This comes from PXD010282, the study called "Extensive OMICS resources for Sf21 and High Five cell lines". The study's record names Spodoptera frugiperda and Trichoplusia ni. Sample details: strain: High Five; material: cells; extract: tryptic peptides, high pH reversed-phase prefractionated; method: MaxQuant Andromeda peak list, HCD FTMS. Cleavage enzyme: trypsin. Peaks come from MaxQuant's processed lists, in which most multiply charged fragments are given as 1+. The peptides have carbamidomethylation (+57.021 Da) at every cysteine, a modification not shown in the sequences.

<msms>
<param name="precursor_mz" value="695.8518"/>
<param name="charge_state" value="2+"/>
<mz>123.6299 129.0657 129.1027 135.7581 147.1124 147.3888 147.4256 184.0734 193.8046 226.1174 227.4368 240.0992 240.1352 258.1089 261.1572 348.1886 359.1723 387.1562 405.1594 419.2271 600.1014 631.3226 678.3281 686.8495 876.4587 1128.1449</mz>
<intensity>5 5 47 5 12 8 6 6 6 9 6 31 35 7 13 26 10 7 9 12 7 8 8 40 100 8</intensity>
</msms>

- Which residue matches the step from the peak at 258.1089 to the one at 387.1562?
  A residue mass of 129.0426, that of glutamate (E), matches the observed gap of 129.0473.

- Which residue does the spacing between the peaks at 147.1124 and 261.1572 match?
  Observed difference: 114.0448. Matching residue: asparagine (N). Residue mass: 114.0429.

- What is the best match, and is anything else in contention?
  EQEKPNFVASNK - 0.99

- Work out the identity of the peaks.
  129.1027 (y1-18) | 147.1124 (y1) | 240.0992 (b2-18) | 258.1089 (b2) | 261.1572 (y2) | 348.1886 (y3) | 359.1723 (internal-PNF) | 387.1562 (b3) | 419.2271 (y4) | 631.3226 (y11^2) | 686.8495 (p-18^2) | 876.4587 (y8)